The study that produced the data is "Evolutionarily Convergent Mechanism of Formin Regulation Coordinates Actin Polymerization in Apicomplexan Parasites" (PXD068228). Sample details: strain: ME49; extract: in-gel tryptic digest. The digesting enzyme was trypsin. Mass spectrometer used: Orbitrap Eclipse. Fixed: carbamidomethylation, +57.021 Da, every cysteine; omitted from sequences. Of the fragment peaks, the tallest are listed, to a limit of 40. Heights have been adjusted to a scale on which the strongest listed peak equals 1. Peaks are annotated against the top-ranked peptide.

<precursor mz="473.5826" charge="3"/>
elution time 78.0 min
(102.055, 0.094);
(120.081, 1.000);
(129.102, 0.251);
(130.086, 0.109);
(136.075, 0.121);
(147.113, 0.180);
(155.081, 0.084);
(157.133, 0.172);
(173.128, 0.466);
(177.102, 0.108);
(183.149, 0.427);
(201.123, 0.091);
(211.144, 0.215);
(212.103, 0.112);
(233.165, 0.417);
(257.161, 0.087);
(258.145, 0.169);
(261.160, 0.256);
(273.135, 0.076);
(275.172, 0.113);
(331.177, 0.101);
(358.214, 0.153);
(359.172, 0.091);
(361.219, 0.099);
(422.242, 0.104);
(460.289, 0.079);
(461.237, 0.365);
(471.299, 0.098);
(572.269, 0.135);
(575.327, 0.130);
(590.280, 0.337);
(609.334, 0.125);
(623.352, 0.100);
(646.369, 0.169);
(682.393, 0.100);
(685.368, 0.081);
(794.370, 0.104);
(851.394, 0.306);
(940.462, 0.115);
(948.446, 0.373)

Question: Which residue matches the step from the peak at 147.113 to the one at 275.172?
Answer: Gap: 128.059 | Match: glutamine (Q) | Residue mass: 128.059

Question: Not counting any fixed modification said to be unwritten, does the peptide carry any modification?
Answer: Nope.

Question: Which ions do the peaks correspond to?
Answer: y1 +K = 147.113, y2 +Q = 275.172, y4 +GE = 461.237, y5 +E = 590.280, y7 +GF = 794.370, y8 +G = 851.394, y9 +P = 948.446, b2 +IF = 261.160, b3 +P = 358.214, b4 +L = 471.299, b7 +PGG = 682.393, y1-H2O = 129.102, y1-NH3 = 130.086, y2-H2O = 257.161, y2-NH3 = 258.145, y5-H2O = 572.269, a2 = 233.165, internal PG = 155.081, internal PL-CO = 183.149, internal PL = 211.144, internal PGG = 212.103, internal PGGF = 359.172, internal PLPGG = 422.242, imm E = 102.055, imm F = 120.081

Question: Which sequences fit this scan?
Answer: IFPLPGGFEGEQK (prob. 0.99)

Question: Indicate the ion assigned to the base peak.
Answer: m/z 120.081 is labelled imm F, which refers to the immonium ion of phenylalanine.

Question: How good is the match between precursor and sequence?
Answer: The m/z should be 473.5820 in theory, so the error is +1.3 ppm.